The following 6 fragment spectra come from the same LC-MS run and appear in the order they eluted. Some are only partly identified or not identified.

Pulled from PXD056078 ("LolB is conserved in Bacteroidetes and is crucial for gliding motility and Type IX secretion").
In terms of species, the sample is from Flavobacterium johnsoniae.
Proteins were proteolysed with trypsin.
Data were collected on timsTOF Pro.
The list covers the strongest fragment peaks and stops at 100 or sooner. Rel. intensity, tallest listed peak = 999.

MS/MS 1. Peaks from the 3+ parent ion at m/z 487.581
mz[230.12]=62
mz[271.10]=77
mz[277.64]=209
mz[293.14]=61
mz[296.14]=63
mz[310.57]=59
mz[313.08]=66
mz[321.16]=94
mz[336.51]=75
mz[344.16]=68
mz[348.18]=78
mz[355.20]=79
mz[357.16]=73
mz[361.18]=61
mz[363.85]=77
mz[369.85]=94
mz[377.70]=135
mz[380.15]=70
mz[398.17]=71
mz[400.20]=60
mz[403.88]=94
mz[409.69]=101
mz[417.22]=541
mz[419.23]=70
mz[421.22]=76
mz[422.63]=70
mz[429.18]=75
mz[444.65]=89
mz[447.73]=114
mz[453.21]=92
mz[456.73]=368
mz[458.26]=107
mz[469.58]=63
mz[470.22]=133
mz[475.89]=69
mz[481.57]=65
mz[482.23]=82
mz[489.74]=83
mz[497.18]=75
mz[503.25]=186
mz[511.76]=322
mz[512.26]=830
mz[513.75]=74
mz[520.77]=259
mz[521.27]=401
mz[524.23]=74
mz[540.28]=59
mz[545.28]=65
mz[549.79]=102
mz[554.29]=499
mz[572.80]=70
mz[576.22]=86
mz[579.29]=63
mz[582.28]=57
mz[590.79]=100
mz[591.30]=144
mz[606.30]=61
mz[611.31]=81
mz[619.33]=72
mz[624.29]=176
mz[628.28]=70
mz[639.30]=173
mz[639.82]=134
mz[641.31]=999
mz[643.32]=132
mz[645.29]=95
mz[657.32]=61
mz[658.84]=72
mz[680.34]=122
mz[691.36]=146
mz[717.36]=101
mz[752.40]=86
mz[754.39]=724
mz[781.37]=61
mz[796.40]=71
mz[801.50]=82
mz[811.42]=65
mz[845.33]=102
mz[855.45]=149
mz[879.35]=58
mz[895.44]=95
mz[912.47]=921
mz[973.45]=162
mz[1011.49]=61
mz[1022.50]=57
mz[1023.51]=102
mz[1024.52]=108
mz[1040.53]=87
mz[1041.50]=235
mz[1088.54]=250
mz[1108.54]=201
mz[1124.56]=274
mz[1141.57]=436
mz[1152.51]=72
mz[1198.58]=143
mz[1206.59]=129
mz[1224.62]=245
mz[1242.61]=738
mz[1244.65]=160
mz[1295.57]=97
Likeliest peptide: FATTQGTLSHANGR - 99%
Mods: none
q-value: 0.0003
Cleavage: one end was not made by the enzyme
Assignments:
mz,ion
641.31,y_6
912.47,y_9
512.26,y_10-NH3++
1242.61,y_12
754.39,y_7
417.22,y_4
1141.57,y_11
456.73,y_9++
511.76,y_10-H2O++
1124.56,y_11-NH3
520.77,y_10++
1224.62,y_12-H2O
277.64,y_5++
624.29,y_6-NH3
855.45,y_8
377.70,y_7++
447.73,y_9-H2O++
1024.52,y_10-NH3 13C
1023.51,y_10-NH3
895.44,y_9-NH3
321.16,y_6++
1040.53,y_10
513.75,b_10-H2O++
419.23,y_8-H2O++
481.57,precursor-H2O+++
296.14,internal-SHA
606.30,b_6
400.20,y_4-NH3
1022.50,y_10-H2O

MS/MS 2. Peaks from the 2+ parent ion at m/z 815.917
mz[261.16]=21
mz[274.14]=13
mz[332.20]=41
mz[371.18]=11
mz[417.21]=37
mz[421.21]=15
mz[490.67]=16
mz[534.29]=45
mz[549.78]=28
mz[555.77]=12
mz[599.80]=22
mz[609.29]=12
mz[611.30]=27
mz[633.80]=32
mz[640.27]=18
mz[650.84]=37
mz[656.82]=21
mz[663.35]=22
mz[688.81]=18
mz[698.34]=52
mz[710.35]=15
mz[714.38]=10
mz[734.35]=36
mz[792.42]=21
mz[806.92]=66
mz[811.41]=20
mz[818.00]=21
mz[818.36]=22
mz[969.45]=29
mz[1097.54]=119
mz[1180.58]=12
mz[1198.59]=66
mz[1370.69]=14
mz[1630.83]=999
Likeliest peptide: IFATTQGTLSH[Carbamidomethyl]ANGR - 70%
Assignments:
mz,ion
1630.83,precursor
1097.54,y_10
806.92,precursor-H2O++
1198.59,y_11
698.34,y_6
534.29,b_5
332.20,b_3
611.30,y_5
599.80,y_11++
261.16,b_2
811.41,y_7
421.21,internal-FATT
1370.69,y_13
274.14,internal-ATT
1180.58,y_11-H2O

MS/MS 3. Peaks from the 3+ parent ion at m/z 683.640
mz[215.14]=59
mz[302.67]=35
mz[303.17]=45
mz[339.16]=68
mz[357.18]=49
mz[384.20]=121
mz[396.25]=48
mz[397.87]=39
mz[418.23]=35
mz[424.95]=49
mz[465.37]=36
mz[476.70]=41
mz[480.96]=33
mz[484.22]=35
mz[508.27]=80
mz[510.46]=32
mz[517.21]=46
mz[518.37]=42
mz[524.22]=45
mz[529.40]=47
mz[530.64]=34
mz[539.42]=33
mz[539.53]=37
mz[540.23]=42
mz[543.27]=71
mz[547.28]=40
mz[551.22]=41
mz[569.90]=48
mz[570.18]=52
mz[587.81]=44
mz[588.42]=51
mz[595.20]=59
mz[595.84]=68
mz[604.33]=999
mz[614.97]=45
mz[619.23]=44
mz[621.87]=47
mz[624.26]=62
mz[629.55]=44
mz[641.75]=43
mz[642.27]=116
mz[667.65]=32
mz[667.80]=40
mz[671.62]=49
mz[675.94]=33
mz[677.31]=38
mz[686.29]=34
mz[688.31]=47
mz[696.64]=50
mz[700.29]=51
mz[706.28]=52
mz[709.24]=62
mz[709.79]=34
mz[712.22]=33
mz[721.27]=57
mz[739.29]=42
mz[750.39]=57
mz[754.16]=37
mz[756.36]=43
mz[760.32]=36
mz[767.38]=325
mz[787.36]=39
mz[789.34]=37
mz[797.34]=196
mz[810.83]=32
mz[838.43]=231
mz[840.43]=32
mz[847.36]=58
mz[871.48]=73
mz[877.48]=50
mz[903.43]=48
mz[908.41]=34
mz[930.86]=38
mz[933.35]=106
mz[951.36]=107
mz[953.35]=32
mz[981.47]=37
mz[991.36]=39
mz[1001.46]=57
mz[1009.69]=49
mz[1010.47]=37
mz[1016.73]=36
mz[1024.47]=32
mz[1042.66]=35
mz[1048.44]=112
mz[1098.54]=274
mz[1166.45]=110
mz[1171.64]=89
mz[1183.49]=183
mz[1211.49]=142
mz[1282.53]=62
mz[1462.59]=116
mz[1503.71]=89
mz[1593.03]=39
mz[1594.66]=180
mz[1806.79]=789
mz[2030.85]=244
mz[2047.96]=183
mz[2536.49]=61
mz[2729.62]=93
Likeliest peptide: EINVSGDPDPYAYPASTTK + an aluminium ion in place of three protons (+23.958 Da) (site open) - 90%
Assignments:
mz,ion
604.33,y_6
1806.79,y_17
767.38,y_7
1098.54,y_10
838.43,y_8
797.34,y_15++
1183.49,a_11
1211.49,b_11
384.20,y_7++
1048.44,b_10
951.36,b_9
933.35,b_9-H2O
543.27,b_5
1282.53,b_12
215.14,a_2
357.18,b_3
667.80,y_12++
302.67,y_6++
418.23,y_4-H2O

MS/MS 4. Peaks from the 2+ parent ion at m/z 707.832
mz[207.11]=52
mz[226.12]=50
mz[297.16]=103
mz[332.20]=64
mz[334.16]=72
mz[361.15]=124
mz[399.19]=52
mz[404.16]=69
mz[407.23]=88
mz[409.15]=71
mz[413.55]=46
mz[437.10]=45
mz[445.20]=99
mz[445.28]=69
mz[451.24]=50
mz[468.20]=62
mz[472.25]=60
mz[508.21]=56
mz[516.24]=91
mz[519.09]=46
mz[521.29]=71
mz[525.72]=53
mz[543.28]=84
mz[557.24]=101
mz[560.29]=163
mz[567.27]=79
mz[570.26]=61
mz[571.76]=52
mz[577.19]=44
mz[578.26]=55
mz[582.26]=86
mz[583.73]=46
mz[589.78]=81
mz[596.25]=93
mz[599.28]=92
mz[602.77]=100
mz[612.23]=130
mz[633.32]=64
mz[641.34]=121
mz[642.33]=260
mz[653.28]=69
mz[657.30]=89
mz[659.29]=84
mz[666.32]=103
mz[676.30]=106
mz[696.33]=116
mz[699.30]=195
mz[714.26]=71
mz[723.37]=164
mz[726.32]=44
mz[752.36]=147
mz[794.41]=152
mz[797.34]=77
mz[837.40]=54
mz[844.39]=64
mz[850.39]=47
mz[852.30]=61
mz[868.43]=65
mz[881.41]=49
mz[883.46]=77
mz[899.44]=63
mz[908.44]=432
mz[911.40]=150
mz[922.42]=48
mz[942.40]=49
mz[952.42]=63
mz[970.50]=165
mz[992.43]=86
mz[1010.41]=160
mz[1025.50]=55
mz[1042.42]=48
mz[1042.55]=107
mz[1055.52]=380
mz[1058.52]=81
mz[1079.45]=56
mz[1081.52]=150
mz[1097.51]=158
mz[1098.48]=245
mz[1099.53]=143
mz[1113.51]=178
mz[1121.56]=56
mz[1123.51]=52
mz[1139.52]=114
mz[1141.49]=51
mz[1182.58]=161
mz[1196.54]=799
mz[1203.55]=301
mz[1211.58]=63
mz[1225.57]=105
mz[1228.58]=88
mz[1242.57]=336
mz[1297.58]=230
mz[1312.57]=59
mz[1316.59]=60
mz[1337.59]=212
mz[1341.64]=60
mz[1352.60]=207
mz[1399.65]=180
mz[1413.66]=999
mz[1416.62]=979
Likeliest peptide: VSEESEHIGLDLS - 90%
Mods: none
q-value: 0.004
Cleavage: one end was not made by the enzyme
Assignments:
mz,ion
1196.54,b_11
1297.58,y_12-H2O
970.50,y_9
911.40,b_8
1081.52,b_10
1099.53,y_10
445.20,b_4
1228.58,y_11
589.78,b_11-H2O++
883.46,y_8
334.16,y_3

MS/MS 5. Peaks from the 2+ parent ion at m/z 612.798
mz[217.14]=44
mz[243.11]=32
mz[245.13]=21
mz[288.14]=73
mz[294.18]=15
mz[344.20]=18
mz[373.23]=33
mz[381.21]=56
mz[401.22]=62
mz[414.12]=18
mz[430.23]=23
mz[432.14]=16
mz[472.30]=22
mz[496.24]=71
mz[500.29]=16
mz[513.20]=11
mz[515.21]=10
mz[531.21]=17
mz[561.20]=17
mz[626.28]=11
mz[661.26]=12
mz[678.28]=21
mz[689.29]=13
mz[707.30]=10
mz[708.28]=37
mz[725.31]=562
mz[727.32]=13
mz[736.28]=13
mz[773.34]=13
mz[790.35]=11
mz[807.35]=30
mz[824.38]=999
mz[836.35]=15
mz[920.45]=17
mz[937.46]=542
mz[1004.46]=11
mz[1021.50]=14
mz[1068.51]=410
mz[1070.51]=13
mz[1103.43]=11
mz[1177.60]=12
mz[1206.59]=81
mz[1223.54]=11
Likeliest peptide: GVMLVNDDSFK - 99%
Mods: none
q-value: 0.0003
Cleavage: one end was not made by the enzyme
Assignments:
mz,ion
824.38,y_7
725.31,y_6
937.46,y_8
1068.51,y_9
288.14,b_3
496.24,y_4
401.22,b_4
381.21,y_3
708.28,y_6-NH3
373.23,a_4
807.35,y_7-NH3
472.30,a_5
344.20,internal-VML
432.14,internal-NDDS
500.29,b_5
294.18,y_2
707.30,y_6-H2O

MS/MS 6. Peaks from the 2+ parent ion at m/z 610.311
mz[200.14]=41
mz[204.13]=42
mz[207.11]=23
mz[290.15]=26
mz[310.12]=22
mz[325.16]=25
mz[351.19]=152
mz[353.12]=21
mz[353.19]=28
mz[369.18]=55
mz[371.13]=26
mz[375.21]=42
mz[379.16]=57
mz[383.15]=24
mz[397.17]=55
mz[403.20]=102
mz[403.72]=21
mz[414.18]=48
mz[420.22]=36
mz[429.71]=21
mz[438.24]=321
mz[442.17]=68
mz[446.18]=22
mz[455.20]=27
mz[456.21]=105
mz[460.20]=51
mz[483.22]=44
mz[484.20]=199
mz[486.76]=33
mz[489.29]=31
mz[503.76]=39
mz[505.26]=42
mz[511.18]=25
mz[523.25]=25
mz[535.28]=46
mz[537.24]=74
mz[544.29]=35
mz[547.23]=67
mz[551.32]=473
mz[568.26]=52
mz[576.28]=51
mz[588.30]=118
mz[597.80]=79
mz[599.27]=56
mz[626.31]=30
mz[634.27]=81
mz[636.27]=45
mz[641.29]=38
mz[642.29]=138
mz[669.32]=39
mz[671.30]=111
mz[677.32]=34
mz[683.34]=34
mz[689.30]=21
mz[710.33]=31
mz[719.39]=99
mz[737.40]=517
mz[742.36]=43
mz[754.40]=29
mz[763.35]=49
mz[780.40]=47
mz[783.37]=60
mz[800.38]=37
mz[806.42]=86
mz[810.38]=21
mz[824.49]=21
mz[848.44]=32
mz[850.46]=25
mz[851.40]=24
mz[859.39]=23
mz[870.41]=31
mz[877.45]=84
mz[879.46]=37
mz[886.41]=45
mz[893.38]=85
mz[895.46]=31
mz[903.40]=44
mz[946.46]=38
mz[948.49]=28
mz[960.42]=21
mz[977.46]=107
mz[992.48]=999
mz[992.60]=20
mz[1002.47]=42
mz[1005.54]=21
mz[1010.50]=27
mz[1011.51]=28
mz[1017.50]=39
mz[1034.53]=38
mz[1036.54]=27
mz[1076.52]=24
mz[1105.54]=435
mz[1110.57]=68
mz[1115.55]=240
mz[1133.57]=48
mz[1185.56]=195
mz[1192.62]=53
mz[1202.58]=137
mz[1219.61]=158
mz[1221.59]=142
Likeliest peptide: unidentified